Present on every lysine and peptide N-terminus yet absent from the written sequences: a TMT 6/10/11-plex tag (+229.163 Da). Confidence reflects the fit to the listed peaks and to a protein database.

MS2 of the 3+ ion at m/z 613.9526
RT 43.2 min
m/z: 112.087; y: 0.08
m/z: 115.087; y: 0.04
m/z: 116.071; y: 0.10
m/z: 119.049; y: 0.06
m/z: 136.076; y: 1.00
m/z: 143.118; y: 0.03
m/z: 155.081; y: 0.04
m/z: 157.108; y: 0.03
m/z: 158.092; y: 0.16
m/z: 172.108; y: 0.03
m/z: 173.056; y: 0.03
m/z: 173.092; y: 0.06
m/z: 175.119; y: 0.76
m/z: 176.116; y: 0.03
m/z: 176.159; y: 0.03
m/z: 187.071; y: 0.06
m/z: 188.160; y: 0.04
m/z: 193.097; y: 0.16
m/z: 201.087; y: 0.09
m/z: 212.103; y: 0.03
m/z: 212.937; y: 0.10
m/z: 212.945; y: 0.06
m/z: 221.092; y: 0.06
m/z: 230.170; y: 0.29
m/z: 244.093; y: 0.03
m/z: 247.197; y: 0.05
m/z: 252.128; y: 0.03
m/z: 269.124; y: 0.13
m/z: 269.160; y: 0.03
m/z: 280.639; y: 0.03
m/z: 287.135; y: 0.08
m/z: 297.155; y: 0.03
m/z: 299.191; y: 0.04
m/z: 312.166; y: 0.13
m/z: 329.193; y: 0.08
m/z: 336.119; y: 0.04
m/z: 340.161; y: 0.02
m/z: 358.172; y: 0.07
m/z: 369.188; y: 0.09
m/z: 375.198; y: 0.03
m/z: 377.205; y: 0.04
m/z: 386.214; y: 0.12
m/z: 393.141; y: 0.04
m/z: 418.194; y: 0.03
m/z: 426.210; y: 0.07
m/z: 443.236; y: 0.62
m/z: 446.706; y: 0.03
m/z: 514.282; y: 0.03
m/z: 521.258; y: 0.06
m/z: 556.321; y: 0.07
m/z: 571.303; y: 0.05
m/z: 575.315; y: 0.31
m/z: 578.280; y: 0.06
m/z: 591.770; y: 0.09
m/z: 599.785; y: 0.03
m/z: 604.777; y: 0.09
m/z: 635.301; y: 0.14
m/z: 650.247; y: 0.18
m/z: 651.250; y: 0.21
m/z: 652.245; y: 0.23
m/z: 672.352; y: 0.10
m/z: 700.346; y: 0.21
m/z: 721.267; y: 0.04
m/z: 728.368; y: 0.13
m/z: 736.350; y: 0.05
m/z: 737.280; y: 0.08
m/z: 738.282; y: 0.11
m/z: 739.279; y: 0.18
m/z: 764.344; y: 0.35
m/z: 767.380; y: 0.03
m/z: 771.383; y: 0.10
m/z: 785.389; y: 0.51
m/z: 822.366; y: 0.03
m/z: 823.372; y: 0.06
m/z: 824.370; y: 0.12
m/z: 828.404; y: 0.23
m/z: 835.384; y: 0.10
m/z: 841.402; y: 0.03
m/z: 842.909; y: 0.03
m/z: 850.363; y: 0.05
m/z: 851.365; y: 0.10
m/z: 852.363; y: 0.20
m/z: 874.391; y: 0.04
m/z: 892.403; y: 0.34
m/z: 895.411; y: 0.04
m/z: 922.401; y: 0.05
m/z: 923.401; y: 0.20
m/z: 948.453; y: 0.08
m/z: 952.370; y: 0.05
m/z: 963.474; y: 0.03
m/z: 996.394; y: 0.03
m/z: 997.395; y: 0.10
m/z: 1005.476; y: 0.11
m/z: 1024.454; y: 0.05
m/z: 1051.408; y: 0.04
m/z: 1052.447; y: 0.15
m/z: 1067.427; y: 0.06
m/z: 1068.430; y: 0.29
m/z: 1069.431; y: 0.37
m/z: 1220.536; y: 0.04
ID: M(ox)GSGGEAGYGDGLGGPGR (99%)
Molecular formula: C72[13C]4H119N22[15N]O28S | Monoisotopic mass: 1838.8420 Da | Neutral mass: 1838.836 Da
Peak assignments: 112.087: immonium R-NH3 | 136.076: immonium Y | 155.081: internal-GP | 157.108: y(1)-H2O | 158.092: y(1)-NH3 | 173.056: internal-GD | 173.092: internal-EA-CO | 175.119: y(1) | 187.071: internal-GE | 193.097: internal-GY-CO | 201.087: internal-EA | 212.103: internal-GGP | 221.092: internal-GY | 230.170: tag ion | 244.093: internal-GGE | 269.124: internal-GGPG | 312.166: y(3)-NH3 | 329.193: y(3) | 336.119: internal-YGD | 369.188: y(4)-NH3 | 377.205: b(1) | 386.214: y(4) | 393.141: internal-GYGD | 426.210: y(5)-NH3 | 443.236: y(5) | 514.282: b(4)-CH4SO | 521.258: b(3) | 556.321: y(6) | 571.303: b(5)-CH4SO | 578.280: b(4) | 635.301: b(5) | 700.346: b(6)-CH4SO | 728.368: y(8) | 736.350: a(6) | 764.344: b(6) | 767.380: y(9)-H2O | 771.383: b(7)-CH4SO | 785.389: y(9) | 828.404: b(8)-CH4SO | 835.384: b(7) | 874.391: b(8)-H2O | 892.403: b(8) | 948.453: y(10) | 1005.476: y(11) | 1220.536: b(12)-CH4SO

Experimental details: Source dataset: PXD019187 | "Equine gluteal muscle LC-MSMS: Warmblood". Source organism: Equus caballus. The study asks which molecular changes drive myofibrillar myopathy (MFM) in Warmblood horses. Gluteus medius biopsies from 5 MFM and 4 control Warmblood horses were profiled by TMT10 quantitative proteomics alongside a separate mRNA-seq dataset. Experimental condition: strain: Warmblood; material: gluteus medius muscle; mixed groups: myofibrillar myopathy and control horses in one TMT10 set; extract: RIPA buffer protein extract, tryptic peptides. The peptides come from proteins digested with trypsin. Data acquired on Q Exactive HF.